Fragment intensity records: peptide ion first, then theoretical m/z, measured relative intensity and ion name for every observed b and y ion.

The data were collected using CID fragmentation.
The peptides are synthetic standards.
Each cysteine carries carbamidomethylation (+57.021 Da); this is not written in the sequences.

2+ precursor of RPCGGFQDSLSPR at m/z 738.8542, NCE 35
254.161 (rel. 200) <b2>
272.172 (rel. 300) <y2>
359.204 (rel. 200) <y3>
472.288 (rel. 200) <y4>
503.214 (rel. 200) <b9++>
528.235 (rel. 200) <b5>
559.320 (rel. 10000) <y5>
603.272 (rel. 200) <b11++>
660.804 (rel. 400) <y12++>
674.347 (rel. 600) <y6>
675.303 (rel. 900) <b6>
803.362 (rel. 300) <b7>
918.389 (rel. 8799) <b8>
949.474 (rel. 100) <y8>
1005.421 (rel. 300) <b9>
1006.495 (rel. 300) <y9>
1063.517 (rel. 400) <y10>
1118.505 (rel. 600) <b10>
1205.537 (rel. 1200) <b11>
1223.547 (rel. 500) <y11>
1302.590 (rel. 100) <b12>
1320.600 (rel. 1000) <y12>

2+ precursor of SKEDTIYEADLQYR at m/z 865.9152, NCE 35
338.182 (rel. 400) <y2>
345.177 (rel. 300) <b3>
460.204 (rel. 900) <b4>
466.241 (rel. 500) <y3>
561.251 (rel. 400) <b5>
579.325 (rel. 3000) <y4>
674.336 (rel. 2300) <b6>
693.830 (rel. 200) <y11++>
694.352 (rel. 2500) <y5>
758.352 (rel. 100) <y12++>
765.389 (rel. 2900) <y6>
822.399 (rel. 400) <y13++>
837.399 (rel. 1400) <b7>
894.432 (rel. 3101) <y7>
966.441 (rel. 1200) <b8>
1037.479 (rel. 700) <b9>
1057.495 (rel. 10000) <y8>
1152.505 (rel. 2000) <b10>
1170.579 (rel. 2300) <y9>
1265.590 (rel. 600) <b11>
1271.627 (rel. 1801) <y10>
1386.654 (rel. 1300) <y11>
1393.648 (rel. 400) <b12>
1515.696 (rel. 1700) <y12>
1556.712 (rel. 300) <b13>

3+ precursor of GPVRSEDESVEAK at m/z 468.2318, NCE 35
147.113 (rel. 100) <y1>
155.081 (rel. 600) <b2>
205.629 (rel. 200) <b4++>
218.150 (rel. 2100) <y2>
223.634 (rel. 100) <y4++>
254.150 (rel. 300) <b3>
267.150 (rel. 400) <y5++>
313.666 (rel. 1300) <b6++>
347.193 (rel. 900) <y3>
371.180 (rel. 2500) <b7++>
389.185 (rel. 600) <y7++>
410.251 (rel. 800) <b4>
435.701 (rel. 2500) <b8++>
446.261 (rel. 1899) <y4>
479.217 (rel. 1000) <b9++>
497.283 (rel. 400) <b5>
528.751 (rel. 400) <b10++>
533.293 (rel. 4900) <y5>
575.273 (rel. 2300) <y10++>
593.273 (rel. 1200) <b11++>
624.807 (rel. 10000) <y11++>
626.326 (rel. 1500) <b6>
628.791 (rel. 200) <b12++>
662.336 (rel. 1500) <y6>
673.333 (rel. 100) <y12++>
741.353 (rel. 800) <b7>
777.362 (rel. 1500) <y7>
870.395 (rel. 500) <b8>
957.427 (rel. 200) <b9>

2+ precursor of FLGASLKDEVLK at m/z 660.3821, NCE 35
260.197 (rel. 900) <y2>
261.160 (rel. 1100) <b2>
318.181 (rel. 1100) <b3>
359.265 (rel. 700) <y3>
389.218 (rel. 300) <b4>
422.761 (rel. 200) <y7++>
466.277 (rel. 600) <y8++>
476.250 (rel. 200) <b5>
488.308 (rel. 2000) <y4>
501.795 (rel. 700) <y9++>
530.306 (rel. 10000) <y10++>
587.329 (rel. 4600) <b11++>
589.334 (rel. 400) <b6>
603.335 (rel. 1700) <y5>
717.429 (rel. 300) <b7>
731.430 (rel. 2300) <y6>
832.456 (rel. 1700) <b8>
844.514 (rel. 1600) <y7>
931.546 (rel. 3501) <y8>
961.499 (rel. 900) <b9>
1002.583 (rel. 600) <y9>
1059.604 (rel. 5298) <y10>
1060.567 (rel. 4099) <b10>
1172.688 (rel. 100) <y11>
1173.651 (rel. 1700) <b11>

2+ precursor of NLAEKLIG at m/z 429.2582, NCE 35
189.123 (rel. 400) <y2>
228.134 (rel. 4199) <b2>
299.171 (rel. 1200) <b3>
302.207 (rel. 100) <y3>
335.200 (rel. 300) <b6++>
372.237 (rel. 600) <y7++>
391.742 (rel. 4099) <b7++>
556.309 (rel. 300) <b5>
559.345 (rel. 2100) <y5>
630.382 (rel. 10000) <y6>
669.393 (rel. 2100) <b6>
782.477 (rel. 200) <b7>

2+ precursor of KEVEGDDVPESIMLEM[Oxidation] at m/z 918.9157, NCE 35
295.096 (rel. 300) <y2>
408.180 (rel. 600) <y3>
486.256 (rel. 100) <b4>
539.220 (rel. 1200) <y4>
652.304 (rel. 300) <y5>
658.304 (rel. 300) <b6>
715.329 (rel. 300) <b13++>
739.336 (rel. 400) <y6>
771.871 (rel. 300) <b14++>
773.331 (rel. 600) <b7>
836.393 (rel. 1600) <b15++>
872.400 (rel. 10000) <b8>
965.432 (rel. 9102) <y8>
969.452 (rel. 100) <b9>
1064.500 (rel. 500) <y9>
1098.495 (rel. 700) <b10>
1179.527 (rel. 200) <y10>
1185.527 (rel. 400) <b11>
1298.611 (rel. 2600) <b12>
1351.576 (rel. 200) <y12>
1429.651 (rel. 1500) <b13>
1480.618 (rel. 200) <y13>
1542.736 (rel. 1500) <b14>
1671.778 (rel. 400) <b15>

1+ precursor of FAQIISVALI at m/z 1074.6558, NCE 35
460.255 (rel. 333) <b4>
573.340 (rel. 1222) <b5>
660.372 (rel. 333) <b6>
759.440 (rel. 1888) <b7>
830.477 (rel. 4778) <b8>
943.561 (rel. 10000) <b9>

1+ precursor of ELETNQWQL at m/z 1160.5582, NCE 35
446.240 (rel. 862) <y3>
473.224 (rel. 517) <b4>
574.298 (rel. 1035) <y4>
587.267 (rel. 345) <b5>
688.341 (rel. 1207) <y5>
715.326 (rel. 3447) <b6>
789.389 (rel. 2241) <y6>
901.405 (rel. 9312) <b7>
918.432 (rel. 2413) <y7>
1029.464 (rel. 10000) <b8>
1031.516 (rel. 172) <y8>

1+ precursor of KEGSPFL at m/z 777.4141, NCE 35
258.145 (rel. 900) <b2>
279.170 (rel. 1000) <y2>
315.166 (rel. 400) <b3>
376.223 (rel. 10000) <y3>
402.198 (rel. 4299) <b4>
463.255 (rel. 1600) <y4>
499.251 (rel. 700) <b5>
520.277 (rel. 900) <y5>
646.320 (rel. 5200) <b6>
649.319 (rel. 2200) <y6>

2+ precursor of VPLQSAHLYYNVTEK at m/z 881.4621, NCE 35
276.155 (rel. 200) <y2>
310.213 (rel. 200) <b3>
377.203 (rel. 1400) <y3>
438.271 (rel. 500) <b4>
476.271 (rel. 500) <y4>
505.277 (rel. 200) <b9++>
525.303 (rel. 200) <b5>
583.796 (rel. 300) <y9++>
586.809 (rel. 300) <b10++>
590.314 (rel. 1400) <y5>
596.340 (rel. 600) <b6>
643.830 (rel. 2300) <b11++>
662.830 (rel. 400) <y11++>
693.364 (rel. 1000) <b12++>
726.859 (rel. 1801) <y12++>
733.399 (rel. 1801) <b7>
743.888 (rel. 400) <b13++>
753.378 (rel. 2400) <y6>
783.402 (rel. 3701) <y13++>
808.409 (rel. 600) <b14++>
831.928 (rel. 10000) <y14++>
846.483 (rel. 2900) <b8>
916.441 (rel. 4299) <y7>
1009.547 (rel. 2100) <b9>
1029.525 (rel. 3201) <y8>
1166.584 (rel. 5200) <y9>
1172.610 (rel. 1700) <b10>
1237.621 (rel. 2000) <y10>
1286.653 (rel. 1400) <b11>
1324.653 (rel. 3501) <y11>
1385.721 (rel. 2500) <b12>
1452.712 (rel. 1200) <y12>
1486.769 (rel. 800) <b13>
1565.796 (rel. 800) <y13>
1615.812 (rel. 900) <b14>

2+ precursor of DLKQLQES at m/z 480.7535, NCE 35
229.118 (rel. 2000) <b2>
235.092 (rel. 1899) <y2>
357.213 (rel. 700) <b3>
363.151 (rel. 2300) <y3>
363.711 (rel. 1300) <b6++>
423.240 (rel. 300) <y7++>
428.232 (rel. 10000) <b7++>
485.272 (rel. 300) <b4>
598.356 (rel. 3601) <b5>
604.294 (rel. 1600) <y5>
726.414 (rel. 6299) <b6>
732.389 (rel. 4199) <y6>
855.457 (rel. 1300) <b7>